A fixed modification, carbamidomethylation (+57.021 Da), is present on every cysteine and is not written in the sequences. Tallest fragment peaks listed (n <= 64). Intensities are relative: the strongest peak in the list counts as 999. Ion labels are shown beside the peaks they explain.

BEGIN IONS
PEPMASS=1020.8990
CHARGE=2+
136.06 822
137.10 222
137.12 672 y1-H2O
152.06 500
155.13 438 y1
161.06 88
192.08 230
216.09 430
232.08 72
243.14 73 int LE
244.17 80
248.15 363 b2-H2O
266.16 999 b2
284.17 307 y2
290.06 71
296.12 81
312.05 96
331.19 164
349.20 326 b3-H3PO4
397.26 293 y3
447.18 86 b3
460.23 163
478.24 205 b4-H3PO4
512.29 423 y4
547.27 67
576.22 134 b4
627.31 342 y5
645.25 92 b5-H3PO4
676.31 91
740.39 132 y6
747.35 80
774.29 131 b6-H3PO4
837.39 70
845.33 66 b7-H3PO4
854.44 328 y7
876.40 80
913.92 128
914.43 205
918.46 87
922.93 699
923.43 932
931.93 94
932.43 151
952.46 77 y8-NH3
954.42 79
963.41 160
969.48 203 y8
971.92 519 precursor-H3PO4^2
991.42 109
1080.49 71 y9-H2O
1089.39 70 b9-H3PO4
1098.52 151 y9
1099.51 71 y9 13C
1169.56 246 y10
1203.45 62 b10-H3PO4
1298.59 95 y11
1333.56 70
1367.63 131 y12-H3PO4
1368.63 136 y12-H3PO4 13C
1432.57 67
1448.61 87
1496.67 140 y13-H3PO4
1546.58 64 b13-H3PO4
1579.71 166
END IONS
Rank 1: K[Label:13C(6)15N(2)]ET[Phospho]ES[Phospho]EAEDNLDDLEK[Label:13C(6)15N(2)] (prob. 99%)
Taxon: Homo sapiens
Measured neutral mass: 2039.783 Da

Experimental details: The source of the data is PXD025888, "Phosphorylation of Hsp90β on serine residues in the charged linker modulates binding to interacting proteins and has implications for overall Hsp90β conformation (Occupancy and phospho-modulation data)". The material is from Homo sapiens. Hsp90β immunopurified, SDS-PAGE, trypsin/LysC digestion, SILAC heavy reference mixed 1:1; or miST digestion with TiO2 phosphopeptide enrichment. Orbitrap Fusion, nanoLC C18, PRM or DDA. Acquisition was done on Orbitrap Fusion.